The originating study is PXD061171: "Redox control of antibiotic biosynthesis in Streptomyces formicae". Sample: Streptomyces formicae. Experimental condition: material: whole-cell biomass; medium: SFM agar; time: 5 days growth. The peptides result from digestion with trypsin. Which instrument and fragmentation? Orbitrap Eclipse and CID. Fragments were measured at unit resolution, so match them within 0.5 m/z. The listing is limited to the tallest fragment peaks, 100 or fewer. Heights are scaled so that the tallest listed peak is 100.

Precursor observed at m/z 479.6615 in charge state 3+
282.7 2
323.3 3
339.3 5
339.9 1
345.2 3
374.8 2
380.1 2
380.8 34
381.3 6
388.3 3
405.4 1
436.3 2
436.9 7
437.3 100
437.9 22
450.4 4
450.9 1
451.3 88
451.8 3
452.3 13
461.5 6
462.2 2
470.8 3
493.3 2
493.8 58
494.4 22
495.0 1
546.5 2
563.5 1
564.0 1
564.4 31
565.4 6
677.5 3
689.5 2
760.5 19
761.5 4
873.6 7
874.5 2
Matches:
* [+304.2071]-ASILALLK[+304.2071]: toss-up
* [+304.2071]-ASLLAILK[+304.2071]: toss-up
* [+304.2071]-TQLLLLK[+304.2071]: long shot
Assigned peaks for the first candidate:
ion	m/z
y2++	282.7
y3++	339.3
b4++	345.2
b5++	380.8
b6++	437.3
y1	451.3
b7++	493.8
y2	564.4
y2 M+1	565.4
y3	677.5
b4	689.5
b5	760.5
b5 M+1	761.5
b6	873.6
b6 M+1	874.5